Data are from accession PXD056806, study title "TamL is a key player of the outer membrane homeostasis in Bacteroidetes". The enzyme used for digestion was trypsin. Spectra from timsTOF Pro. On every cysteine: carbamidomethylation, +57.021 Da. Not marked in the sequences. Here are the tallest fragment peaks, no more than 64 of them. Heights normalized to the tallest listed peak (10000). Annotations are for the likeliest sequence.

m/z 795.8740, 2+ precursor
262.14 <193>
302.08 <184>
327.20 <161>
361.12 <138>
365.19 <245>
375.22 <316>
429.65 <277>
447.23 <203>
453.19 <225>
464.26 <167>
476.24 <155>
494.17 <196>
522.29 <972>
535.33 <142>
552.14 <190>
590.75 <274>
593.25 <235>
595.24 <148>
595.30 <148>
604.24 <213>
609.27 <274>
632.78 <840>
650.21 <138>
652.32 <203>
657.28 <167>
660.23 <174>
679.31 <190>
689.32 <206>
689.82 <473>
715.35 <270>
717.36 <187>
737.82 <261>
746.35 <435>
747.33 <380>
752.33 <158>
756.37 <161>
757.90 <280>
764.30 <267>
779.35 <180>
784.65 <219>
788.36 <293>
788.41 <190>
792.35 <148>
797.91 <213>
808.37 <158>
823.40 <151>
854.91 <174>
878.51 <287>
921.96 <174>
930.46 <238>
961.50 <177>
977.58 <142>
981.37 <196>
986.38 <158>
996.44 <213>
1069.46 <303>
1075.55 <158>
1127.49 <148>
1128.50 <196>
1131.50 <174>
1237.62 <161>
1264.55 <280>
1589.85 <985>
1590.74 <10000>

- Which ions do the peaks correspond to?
  262.14 → y2 +DK
375.22 → y3 +I
522.29 → y4 +F
996.44 → y8
1127.49 → y9 +M
1264.55 → y10 +H
632.78 → y10^2+
689.32 → y11^2+ +L
746.35 → y12^2+ +N
327.20 → b3 +VNL
464.26 → b4 +H
595.30 → b5 +M
823.40 → b7 +NN
1069.46 → b9 +MD
737.82 → y12-17^2+
447.23 → b4-17
1590.74 → precursor
1128.50 → y9 isotope

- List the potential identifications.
  VNLHMNNMDFIDK, 99%

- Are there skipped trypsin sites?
  Zero.

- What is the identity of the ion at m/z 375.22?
  At m/z 375.22: y3, corresponding to the last 3 residues (IDK), charge 1+.